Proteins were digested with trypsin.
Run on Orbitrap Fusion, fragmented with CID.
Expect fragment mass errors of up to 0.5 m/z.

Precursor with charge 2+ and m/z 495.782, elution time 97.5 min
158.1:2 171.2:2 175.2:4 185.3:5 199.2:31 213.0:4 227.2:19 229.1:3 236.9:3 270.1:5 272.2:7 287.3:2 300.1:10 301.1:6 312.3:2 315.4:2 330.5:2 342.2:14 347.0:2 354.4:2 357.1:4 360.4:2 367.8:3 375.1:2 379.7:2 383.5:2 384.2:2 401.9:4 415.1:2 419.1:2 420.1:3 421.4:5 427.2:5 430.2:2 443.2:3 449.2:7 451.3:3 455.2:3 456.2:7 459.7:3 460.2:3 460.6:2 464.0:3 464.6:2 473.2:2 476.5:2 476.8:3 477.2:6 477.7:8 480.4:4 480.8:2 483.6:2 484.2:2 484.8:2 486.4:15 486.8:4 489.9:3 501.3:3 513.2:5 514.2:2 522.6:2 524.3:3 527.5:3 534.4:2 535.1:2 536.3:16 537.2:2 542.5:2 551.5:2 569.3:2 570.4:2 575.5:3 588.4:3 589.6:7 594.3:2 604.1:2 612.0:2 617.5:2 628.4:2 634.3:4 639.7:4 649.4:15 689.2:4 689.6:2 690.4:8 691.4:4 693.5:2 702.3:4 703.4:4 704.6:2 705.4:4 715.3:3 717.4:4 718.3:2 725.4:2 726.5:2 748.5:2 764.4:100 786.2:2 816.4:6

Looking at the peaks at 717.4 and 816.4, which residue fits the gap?
Difference 99.0, in line with valine (V) (residue mass 99.1).

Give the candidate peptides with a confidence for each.
  LLDLDFVR (prob. 0.99)

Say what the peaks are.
{"y1+": 175.2, "y3+": 421.4, "y4+": 536.3, "y5+": 649.4, "y6+": 764.4, "b2+": 227.2, "b3+": 342.2, "b6+": 717.4, "b7+": 816.4, "a2+": 199.2, "y4+ M+1": 537.2, "b6+ M+1": 718.3}

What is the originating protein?
AB hydrolase-1 domain-containing protein (AB1Y20_007177, A0AB34IUI8), residues 249 to 256.

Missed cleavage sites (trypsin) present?
No site was missed.

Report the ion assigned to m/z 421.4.
mz=421.4; ion=y3+; description=the last 3 residues (FVR), charge 1+

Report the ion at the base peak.
For m/z 764.4, the assignment is y6+: the last 6 residues (DLDFVR), charge 1+.